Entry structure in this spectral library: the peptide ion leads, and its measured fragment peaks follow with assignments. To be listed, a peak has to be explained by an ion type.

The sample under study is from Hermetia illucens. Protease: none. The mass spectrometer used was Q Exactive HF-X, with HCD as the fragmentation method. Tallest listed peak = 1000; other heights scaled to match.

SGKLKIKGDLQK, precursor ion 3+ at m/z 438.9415
101.072 -> 68 = imm. Q
101.108 -> 20 = imm. K
117.066 -> 50 = a2
129.102 -> 1000 = y1-H2O
130.087 -> 139 = y1-NH3
145.061 -> 72 = b2
147.113 -> 159 = y1
255.145 -> 24 = b3-H2O
257.161 -> 20 = y2-H2O
258.144 -> 50 = y2-NH3
273.155 -> 47 = b3
336.191 -> 24 = y6-NH3²⁺
344.703 -> 28 = y6²⁺
368.230 -> 41 = b4-H2O
370.281 -> 22 = int KLK
378.260 -> 29 = b7²⁺
386.239 -> 112 = b4
388.255 -> 40 = y3
409.931 -> 45 = y11³⁺
433.267 -> 31 = prec-NH3³⁺
464.286 -> 38 = b9²⁺
483.368 -> 21 = int KLKI
514.331 -> 32 = b5
520.827 -> 53 = b10²⁺
521.834 -> 61 = y9²⁺
543.276 -> 20 = y5-NH3
560.304 -> 113 = y5
609.407 -> 26 = b6-H2O
614.391 -> 23 = y11²⁺
627.419 -> 34 = b6
688.399 -> 62 = y6
801.489 -> 47 = y7
Confidence: very strong

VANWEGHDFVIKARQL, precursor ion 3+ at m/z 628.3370
143.118 -> 1000 = a2
159.092 -> 503 = imm. W
171.113 -> 996 = b2
242.150 -> 205 = y2-H2O
285.157 -> 326 = b3
487.299 -> 626 = y4
613.859 -> 370 = y10²⁺
615.395 -> 939 = y5
642.364 -> 751 = y11²⁺
697.880 -> 262 = y12-H2O²⁺
706.886 -> 624 = y12²⁺
728.480 -> 913 = y6
799.927 -> 490 = y13²⁺
827.544 -> 335 = y7
848.433 -> 245 = y14-NH3²⁺
856.947 -> 524 = y14²⁺
892.468 -> 557 = y15²⁺
974.619 -> 381 = y8
1089.642 -> 380 = y9
1283.713 -> 214 = y11
Confidence: very strong